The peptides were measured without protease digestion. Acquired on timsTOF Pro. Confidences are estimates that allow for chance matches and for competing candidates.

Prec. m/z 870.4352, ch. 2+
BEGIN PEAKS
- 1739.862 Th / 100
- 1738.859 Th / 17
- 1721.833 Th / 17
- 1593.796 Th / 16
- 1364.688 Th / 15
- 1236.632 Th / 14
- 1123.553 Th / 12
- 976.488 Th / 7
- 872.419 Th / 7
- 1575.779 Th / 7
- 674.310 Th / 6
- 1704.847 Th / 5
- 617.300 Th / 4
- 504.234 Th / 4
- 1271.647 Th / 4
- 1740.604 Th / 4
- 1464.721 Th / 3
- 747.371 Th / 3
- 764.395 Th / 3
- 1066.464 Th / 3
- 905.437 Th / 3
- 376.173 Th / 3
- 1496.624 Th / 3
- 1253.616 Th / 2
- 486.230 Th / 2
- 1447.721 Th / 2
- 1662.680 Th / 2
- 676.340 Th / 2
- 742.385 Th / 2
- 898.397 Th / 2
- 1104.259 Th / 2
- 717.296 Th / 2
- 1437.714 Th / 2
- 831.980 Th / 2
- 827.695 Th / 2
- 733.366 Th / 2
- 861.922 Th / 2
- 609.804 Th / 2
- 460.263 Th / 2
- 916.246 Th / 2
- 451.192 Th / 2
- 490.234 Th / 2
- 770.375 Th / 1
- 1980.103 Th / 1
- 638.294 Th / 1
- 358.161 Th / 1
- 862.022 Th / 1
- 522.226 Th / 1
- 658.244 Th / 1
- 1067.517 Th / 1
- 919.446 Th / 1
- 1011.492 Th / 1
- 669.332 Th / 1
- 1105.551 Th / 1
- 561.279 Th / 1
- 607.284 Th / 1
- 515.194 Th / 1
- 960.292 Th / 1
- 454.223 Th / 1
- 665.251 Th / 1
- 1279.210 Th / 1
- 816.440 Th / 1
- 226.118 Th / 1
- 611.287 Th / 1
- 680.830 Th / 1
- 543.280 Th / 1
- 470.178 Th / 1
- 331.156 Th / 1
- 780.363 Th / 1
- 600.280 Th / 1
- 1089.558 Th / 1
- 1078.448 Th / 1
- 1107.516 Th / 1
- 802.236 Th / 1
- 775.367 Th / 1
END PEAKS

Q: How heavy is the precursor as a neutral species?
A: A neutral mass of 1738.856 Da follows from (m/z − 1.00728) × 2.

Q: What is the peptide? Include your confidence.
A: PKPHSEAGTAFIQTQQ - very strong, 99%

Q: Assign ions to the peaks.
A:
451.192	int. PHSE
460.263	b4
486.230	y4-H2O
504.234	y4
522.226	int. PHSEA
676.340	b6
733.366	b14^2+
747.371	b7
764.395	y6
861.922	parent-NH3^2+
905.437	b9
919.446	y8-NH3
976.488	b10
1105.551	b11-H2O
1123.553	b11
1236.632	b12
1364.688	b13
1447.721	b14-H2O
1575.779	b15-H2O
1593.796	b15
1739.862	parent

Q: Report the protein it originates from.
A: Pyruvate kinase PKM (Pkm, P52480), residues 2 to 17.

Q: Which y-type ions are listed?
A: y4 and y6.

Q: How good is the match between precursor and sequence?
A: Calculated m/z 870.4392 implies an error of -4.6 ppm.